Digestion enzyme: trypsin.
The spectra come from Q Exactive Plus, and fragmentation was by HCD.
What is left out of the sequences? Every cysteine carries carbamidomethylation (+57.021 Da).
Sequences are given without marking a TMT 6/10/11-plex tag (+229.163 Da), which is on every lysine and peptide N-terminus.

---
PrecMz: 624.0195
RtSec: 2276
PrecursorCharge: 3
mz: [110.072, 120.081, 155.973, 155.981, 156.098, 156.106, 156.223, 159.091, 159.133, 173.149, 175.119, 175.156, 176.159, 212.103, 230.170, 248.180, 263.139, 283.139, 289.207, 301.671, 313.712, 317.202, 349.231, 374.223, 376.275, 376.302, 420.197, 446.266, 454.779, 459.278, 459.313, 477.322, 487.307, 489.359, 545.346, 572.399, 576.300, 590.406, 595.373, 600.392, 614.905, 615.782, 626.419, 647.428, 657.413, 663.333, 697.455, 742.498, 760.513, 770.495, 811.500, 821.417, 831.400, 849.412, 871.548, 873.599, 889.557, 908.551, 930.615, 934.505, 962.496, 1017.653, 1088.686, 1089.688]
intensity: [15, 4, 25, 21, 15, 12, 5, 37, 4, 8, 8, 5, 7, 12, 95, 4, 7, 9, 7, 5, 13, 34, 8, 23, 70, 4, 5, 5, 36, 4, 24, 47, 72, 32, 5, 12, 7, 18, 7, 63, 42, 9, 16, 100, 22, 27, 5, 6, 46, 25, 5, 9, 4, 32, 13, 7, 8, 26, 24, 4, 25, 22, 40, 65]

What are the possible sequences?
TMNSWIPNAHIK (firm)

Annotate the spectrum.
m/z 376.275: y1
m/z 489.359: y2
m/z 626.419: y3
m/z 313.712: y3 2+
m/z 697.455: y4
m/z 349.231: y4 2+
m/z 811.500: y5
m/z 908.551: y6
m/z 454.779: y6 2+
m/z 576.300: b3
m/z 663.333: b4
m/z 849.412: b5
m/z 962.496: b6
m/z 446.266: y6-NH3 2+
m/z 831.400: b5-H2O
m/z 821.417: a5
m/z 934.505: a6
m/z 283.139: int PNA
m/z 420.197: int PNAH
m/z 110.072: immonium H
m/z 159.091: immonium W
m/z 230.170: tag ion
Likely also present: SGLIGLTK/2 at m/z 623.91, with b2 374.223, y2 477.322, b3 487.307, y3 590.406, b4 600.392, y4 647.428, b5 657.413, y5 760.513, b6 770.495, b7 871.548, y6 873.599, y7 930.615